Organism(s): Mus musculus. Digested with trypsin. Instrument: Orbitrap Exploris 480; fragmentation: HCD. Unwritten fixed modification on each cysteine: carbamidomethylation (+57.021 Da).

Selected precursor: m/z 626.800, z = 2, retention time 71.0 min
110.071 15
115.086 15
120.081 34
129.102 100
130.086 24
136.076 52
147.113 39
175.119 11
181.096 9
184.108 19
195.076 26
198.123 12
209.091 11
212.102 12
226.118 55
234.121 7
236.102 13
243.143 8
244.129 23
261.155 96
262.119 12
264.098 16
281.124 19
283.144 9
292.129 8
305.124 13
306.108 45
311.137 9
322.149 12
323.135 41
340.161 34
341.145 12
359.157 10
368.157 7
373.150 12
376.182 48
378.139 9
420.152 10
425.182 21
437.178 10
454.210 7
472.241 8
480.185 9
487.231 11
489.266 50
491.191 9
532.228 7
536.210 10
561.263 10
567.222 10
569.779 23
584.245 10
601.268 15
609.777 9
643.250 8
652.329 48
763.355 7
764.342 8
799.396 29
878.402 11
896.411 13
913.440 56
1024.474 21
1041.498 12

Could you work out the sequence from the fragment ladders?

From precursor m/z 626.800 and charge 2+, the neutral mass comes to 1251.585 Da.

y series from the C-terminal end, starting value H2O + H+ (19.018):
y1 147.113: +128.095 = K
y2 261.155: +114.042 = N
y3 376.182: +115.027 = D
y4 489.266: +113.084 = L/I
y5 652.329: +163.063 = Y
y6 799.396: +147.067 = F
y7 913.440: +114.044 = N
y8 1041.498: +128.058 = Q
From: last y ion; to: whole peptide (MH+); difference: 211.09 = a gap consistent with N + P

Take a proton (1.007) as the start and read the b series from the N-terminus:
b2 212.102: +211.095 = a gap consistent with N + P
b3 340.161: +128.059 = Q
b5 601.268: +261.107 = a gap consistent with F + N
b6 764.342: +163.074 = Y

These steps get as far as <211.095>QNFYLDNK, leaving the gaps open. Mass does not tell L from I, so L stands for either.

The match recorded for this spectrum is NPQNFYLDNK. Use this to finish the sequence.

The gap of 211.095 is NP, calculated 211.096.
Total: 1251.588 Da calculated, 1251.585 Da from the precursor.

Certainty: 99%
Assigned peaks:
m/z 129.10: y1-H2O
m/z 261.16: y2
m/z 913.44: y7
m/z 226.12: int. PQ
m/z 136.08: imm. Y
m/z 489.27: y4
m/z 652.33: y5
m/z 376.18: y3
m/z 323.14: b3-NH3
m/z 147.11: y1
m/z 120.08: imm. F
m/z 340.16: b3
m/z 799.40: y6
m/z 195.08: b2-NH3
m/z 130.09: y1-NH3
m/z 569.78: y9++
m/z 244.13: y2-NH3
m/z 1024.47: y8-NH3
m/z 425.18: int. NFY
m/z 184.11: a2
m/z 601.27: b5
m/z 896.41: y7-NH3
m/z 198.12: int. PQ-CO
m/z 262.12: int. NF
m/z 1041.50: y8
m/z 212.10: b2
m/z 322.15: b3-H2O
m/z 487.23: int. PQNF
m/z 359.16: y3-NH3
m/z 584.25: b5-NH3
m/z 561.26: y9-NH3++
m/z 437.18: b4-NH3
m/z 311.14: int. FY
m/z 283.14: int. FY-CO
m/z 243.14: y2-H2O
m/z 764.34: b6
m/z 472.24: y4-NH3
m/z 234.12: int. NF-CO